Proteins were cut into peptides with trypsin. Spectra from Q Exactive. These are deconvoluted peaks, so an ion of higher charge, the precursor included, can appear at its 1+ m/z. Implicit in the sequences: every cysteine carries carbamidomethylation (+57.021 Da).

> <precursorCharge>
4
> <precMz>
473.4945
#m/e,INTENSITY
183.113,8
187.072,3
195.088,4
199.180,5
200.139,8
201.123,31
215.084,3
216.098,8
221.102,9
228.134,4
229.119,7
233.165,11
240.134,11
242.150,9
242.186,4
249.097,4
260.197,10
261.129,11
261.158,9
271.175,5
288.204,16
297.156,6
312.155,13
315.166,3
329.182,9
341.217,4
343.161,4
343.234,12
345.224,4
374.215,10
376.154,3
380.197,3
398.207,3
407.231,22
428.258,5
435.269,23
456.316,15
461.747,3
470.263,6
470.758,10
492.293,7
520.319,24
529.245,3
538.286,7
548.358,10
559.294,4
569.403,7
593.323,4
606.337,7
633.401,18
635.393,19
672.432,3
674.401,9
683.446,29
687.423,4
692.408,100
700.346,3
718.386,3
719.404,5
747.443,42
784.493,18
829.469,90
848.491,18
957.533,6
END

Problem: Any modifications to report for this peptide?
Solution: Yes, it has oxidation on M6.

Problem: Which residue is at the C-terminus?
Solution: The residue is arginine (R).

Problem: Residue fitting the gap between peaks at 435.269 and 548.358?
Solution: The difference is 113.089, which corresponds to leucine or isoleucine (L/I), residue mass 113.084.

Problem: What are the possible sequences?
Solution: LKGEMM[+15.9949]DLQHGSLFLR - 95% or LKGEM[+15.9949]MDLQHGSLFLR - 5%
Localization is not certain.

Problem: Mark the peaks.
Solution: 242.186 -> b2+; 271.175 -> y2-NH3+; 288.204 -> y2+; 297.156 -> KGE-H2O internal; 315.166 -> KGE internal; 376.154 -> M[+15.9949]DL internal; 428.258 -> b4+; 435.269 -> y3+; 470.263 -> y8-H2O++; 470.758 -> y8-NH3++; 548.358 -> y4+; 559.294 -> b5+; 593.323 -> y10++; 635.393 -> y5+; 674.401 -> y6-H2O+; 692.408 -> y6+; 829.469 -> y7+; 957.533 -> y8+

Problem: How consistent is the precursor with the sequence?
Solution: With a calculated m/z of 473.4946, the error comes to -0.1 ppm.

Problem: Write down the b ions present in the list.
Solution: b2, b4 and b5.

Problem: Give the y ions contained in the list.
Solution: y2, y3, y4, y5, y6, y7, y8 and y10.